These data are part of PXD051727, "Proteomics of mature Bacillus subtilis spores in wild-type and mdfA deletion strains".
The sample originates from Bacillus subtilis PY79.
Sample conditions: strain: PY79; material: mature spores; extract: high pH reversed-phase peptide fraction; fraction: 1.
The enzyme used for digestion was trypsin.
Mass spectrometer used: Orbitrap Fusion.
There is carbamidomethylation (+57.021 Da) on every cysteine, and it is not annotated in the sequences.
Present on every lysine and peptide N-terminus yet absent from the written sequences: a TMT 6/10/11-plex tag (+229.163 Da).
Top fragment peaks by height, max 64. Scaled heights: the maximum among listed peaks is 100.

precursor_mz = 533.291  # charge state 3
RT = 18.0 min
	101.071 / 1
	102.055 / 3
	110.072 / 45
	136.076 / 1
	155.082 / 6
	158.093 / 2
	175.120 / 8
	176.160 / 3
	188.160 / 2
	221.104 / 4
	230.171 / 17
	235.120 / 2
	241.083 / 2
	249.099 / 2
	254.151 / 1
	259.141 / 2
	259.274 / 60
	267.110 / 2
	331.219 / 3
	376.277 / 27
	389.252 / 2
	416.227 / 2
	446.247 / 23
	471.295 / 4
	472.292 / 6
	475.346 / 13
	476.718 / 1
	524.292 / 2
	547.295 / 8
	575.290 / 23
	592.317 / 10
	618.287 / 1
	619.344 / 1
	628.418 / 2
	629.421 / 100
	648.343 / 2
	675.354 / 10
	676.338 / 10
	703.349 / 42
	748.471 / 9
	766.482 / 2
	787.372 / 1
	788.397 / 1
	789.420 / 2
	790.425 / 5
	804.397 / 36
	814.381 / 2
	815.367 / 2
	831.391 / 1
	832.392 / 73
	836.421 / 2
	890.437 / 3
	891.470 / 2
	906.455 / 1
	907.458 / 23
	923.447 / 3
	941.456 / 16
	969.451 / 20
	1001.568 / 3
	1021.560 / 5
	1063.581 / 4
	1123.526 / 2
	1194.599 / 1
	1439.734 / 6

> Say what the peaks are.
101.071 = imm(Q), 102.055 = imm(E), 110.072 = imm(H), 155.082 = internal PG, 230.171 = cleaved tag, 235.120 = internal HP, 249.099 = internal EH-H2O, 254.151 = internal PGV, 267.110 = internal EH, 331.219 = b1, 376.277 = y1, 446.247 = b2, 475.346 = y2, 476.718 = b6-NH3++, 547.295 = a3, 575.290 = b3, 629.421 = y4, 675.354 = a4, 703.349 = b4, 766.482 = y5, 804.397 = a5, 814.381 = b5-H2O, 815.367 = b5-NH3, 832.392 = b5, 941.456 = a6, 969.451 = b6, 1123.526 = b8

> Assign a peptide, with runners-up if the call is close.
TDEQEHPGVK - 0.99
Further peaks fit a co-eluting peptide: SETELTR [z=2] - 175.120 = y1, 389.252 = y3, 619.344 = y5, 676.338 = b4, 789.420 = b5